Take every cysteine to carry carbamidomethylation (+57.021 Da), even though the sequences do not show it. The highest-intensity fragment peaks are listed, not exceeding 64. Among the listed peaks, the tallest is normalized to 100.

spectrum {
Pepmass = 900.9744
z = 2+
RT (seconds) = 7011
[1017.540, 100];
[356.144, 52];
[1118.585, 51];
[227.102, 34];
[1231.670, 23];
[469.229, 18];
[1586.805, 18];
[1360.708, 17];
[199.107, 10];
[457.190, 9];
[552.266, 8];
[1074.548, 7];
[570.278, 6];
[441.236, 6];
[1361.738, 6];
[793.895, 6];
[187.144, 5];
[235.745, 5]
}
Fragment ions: 1017.540 = y8, 1118.585 = y9, 1231.670 = y10, 1360.708 = y11, 1586.805 = y13, 441.236 = b4, 570.278 = b5, 552.266 = b5-H2O, 187.144 = a2, 199.107 = internal TP, 227.102 = internal PE, 356.144 = internal PEE, 457.190 = internal TPEE, 469.229 = internal PEEI
Possible sequences:
1) LTPEEITPEQFLVER (very likely, 90%)
PTMs: none
Molecular formula: C81H129N19O27
Theoretical neutral mass: 1799.9305 Da
Error: +2.1 ppm
Share of listed intensity explained: 94%
Bond coverage: 5 of 14
Protein match: Uncharacterized protein (CHLRE_09g401330v5, A0A2K3DF05)
Taxon: Chlamydomonas reinhardtii
Measured neutral mass: 1799.934 Da

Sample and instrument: The sample under study is from Chlamydomonas reinhardtii. Sample conditions: material: soluble secretome of mating gametes; extract: SDS-PAGE gel slice, tryptic digest. Enzyme: trypsin. Run on Orbitrap Fusion.